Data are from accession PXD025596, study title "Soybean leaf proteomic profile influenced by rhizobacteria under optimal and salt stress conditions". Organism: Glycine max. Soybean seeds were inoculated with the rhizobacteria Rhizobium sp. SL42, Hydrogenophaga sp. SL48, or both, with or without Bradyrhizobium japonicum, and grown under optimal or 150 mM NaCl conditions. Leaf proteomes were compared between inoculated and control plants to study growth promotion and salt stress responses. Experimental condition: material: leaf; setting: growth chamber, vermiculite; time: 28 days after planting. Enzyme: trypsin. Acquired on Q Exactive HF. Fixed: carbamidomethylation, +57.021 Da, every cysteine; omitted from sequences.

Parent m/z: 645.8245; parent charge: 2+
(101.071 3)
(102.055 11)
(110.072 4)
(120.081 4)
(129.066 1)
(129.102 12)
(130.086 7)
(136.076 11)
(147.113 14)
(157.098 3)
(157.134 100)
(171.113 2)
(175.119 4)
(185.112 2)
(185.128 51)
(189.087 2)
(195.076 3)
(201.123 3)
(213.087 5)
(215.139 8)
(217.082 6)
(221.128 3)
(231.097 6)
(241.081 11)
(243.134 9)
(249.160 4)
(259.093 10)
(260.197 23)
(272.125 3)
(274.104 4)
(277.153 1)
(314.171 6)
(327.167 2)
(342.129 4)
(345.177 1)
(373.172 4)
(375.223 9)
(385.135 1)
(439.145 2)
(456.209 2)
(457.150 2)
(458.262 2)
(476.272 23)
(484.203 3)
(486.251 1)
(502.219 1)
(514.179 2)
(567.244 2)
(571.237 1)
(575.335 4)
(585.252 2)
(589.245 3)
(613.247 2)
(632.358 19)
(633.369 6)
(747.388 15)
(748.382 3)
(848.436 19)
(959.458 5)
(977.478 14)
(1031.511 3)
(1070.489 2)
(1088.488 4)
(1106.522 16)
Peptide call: ALEETDGVTDLK
Posterior probability: 99%
Mods: none | Chemical formula: C54H91N13O23 | Share of listed intensity explained: 82% | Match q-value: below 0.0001 | Measured neutral mass: 1289.634 Da | Stretches of unproven order: A1-L2
Annotated peaks:
102.055 imm E
129.102 y1-H2O
130.086 y1-NH3
147.113 y1
157.098 GV internal
157.134 a2
185.128 b2
189.087 TD-CO internal
201.123 VT internal
213.087 ET-H2O internal
215.139 LE-CO internal
217.082 TD internal
231.097 ET internal
241.081 EE-H2O internal
243.134 LE internal
259.093 EE internal
260.197 y2
272.125 DGV internal
274.104 TDG internal
314.171 b3
373.172 TDGV internal
375.223 y3
458.262 y4-H2O
476.272 y4
575.335 y5
632.358 y6
747.388 y7
848.436 y8
977.478 y9
1106.522 y10